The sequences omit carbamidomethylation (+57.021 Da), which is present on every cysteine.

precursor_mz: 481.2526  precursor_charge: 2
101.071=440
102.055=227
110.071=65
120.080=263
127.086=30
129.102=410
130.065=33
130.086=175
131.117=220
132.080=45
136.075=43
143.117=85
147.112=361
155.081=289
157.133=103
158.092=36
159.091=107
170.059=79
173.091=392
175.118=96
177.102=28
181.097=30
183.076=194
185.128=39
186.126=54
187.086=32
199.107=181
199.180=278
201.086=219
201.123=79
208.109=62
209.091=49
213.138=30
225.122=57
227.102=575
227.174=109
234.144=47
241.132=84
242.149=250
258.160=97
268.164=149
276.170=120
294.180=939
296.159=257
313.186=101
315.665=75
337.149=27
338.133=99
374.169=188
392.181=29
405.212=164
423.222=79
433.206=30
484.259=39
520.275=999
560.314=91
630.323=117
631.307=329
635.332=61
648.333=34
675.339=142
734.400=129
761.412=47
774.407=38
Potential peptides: {"EALQPEFK": "secure"}
Modifications: none; Formula: C44H68N10O14; Calculated monoisotopic mass: 960.4916 Da; Matched intensity: 71%; Neutral mass: 960.491 Da
Peak identities:
101.071=440 (immonium Q)
102.055=227 (a1)
110.071=65 (unknown)
120.080=263 (immonium F)
127.086=30 (unknown)
129.102=410 (y1-18)
130.065=33 (unknown)
130.086=175 (y1-17)
131.117=220 (unknown)
132.080=45 (unknown)
136.075=43 (unknown)
143.117=85 (unknown)
147.112=361 (y1)
155.081=289 (unknown)
157.133=103 (internal AL-28)
158.092=36 (unknown)
159.091=107 (unknown)
170.059=79 (unknown)
173.091=392 (a2)
175.118=96 (unknown)
177.102=28 (unknown)
181.097=30 (unknown)
183.076=194 (b2-18)
185.128=39 (internal AL)
186.126=54 (unknown)
187.086=32 (unknown)
199.107=181 (internal PE-28)
199.180=278 (unknown)
201.086=219 (b2)
201.123=79 (unknown)
208.109=62 (unknown)
209.091=49 (internal PE-18)
213.138=30 (unknown)
225.122=57 (unknown)
227.102=575 (internal PE)
227.174=109 (unknown)
234.144=47 (unknown)
241.132=84 (unknown)
242.149=250 (internal LQ)
258.160=97 (unknown)
268.164=149 (unknown)
276.170=120 (y2-18)
294.180=939 (y2)
296.159=257 (b3-18)
313.186=101 (internal ALQ)
315.665=75 (y5-18^2)
337.149=27 (unknown)
338.133=99 (unknown)
374.169=188 (internal PEF)
392.181=29 (unknown)
405.212=164 (y3-18)
423.222=79 (y3)
433.206=30 (unknown)
484.259=39 (unknown)
520.275=999 (y4)
560.314=91 (unknown)
630.323=117 (y5-18)
631.307=329 (y5-17)
635.332=61 (unknown)
648.333=34 (y5)
675.339=142 (unknown)
734.400=129 (unknown)
761.412=47 (y6)
774.407=38 (unknown)

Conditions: Enzyme: trypsin. Measured on Q Exactive HF (HCD).